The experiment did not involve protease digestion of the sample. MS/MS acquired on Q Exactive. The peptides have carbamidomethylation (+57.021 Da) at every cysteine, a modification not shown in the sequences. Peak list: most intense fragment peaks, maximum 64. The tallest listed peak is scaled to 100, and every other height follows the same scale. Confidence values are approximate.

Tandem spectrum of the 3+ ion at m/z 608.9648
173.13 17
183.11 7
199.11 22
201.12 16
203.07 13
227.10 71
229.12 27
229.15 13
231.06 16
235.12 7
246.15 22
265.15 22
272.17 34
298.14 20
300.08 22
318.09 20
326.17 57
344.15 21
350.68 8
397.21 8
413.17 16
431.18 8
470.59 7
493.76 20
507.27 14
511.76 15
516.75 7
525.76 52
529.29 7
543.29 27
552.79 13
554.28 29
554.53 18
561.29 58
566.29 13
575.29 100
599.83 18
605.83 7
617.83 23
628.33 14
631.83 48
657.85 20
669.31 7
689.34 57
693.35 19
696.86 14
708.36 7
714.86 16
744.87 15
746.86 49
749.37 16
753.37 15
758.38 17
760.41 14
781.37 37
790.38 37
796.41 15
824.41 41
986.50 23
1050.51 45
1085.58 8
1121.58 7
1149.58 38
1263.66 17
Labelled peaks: 246.15 (y2+), 753.37 (b6+), 824.41 (b7+), 1050.51 (b9+), 525.76 (b9++), 1149.58 (b10+), 575.29 (b10++), 631.83 (b11++), 689.34 (b12++), 746.86 (b13++), 790.38 (b14++), 229.12 (y2-NH3+), 431.18 (y4-NH3+), 760.41 (b7-CH4SO+), 986.50 (b9-CH4SO+), 516.75 (b9-H2O++), 1085.58 (b10-CH4SO+), 566.29 (b10-H2O++), 781.37 (b14-H2O++), 796.41 (a7+), 1121.58 (a10+), 173.13 (internal-SI-CO), 183.11 (internal-SI-H2O), 199.11 (internal-PE-CO), 201.12 (internal-SI), 203.07 (internal-DS), 227.10 (internal-PE), 231.06 (internal-DD), 298.14 (internal-APE), 300.08 (internal-DDS-H2O), 318.09 (internal-DDS), 326.17 (internal-PEV), 344.15 (internal-LDD), 397.21 (internal-APEV), 554.28 (internal-PEVLD), 669.31 (internal-PEVLDD)
Top hit: GTKRYM[Oxidation]APEVLDDSIN (0.99)
Formula: C77H125N21O28S
Calculated mass: 1823.8724 Da
Mass error: +0.1 ppm
Matched intensity: 68%
Backbone bonds with an ion: 8 of 15
Source protein: TGF-beta receptor type-1 (Tgfbr1, Q64729)
Position in protein: 374-389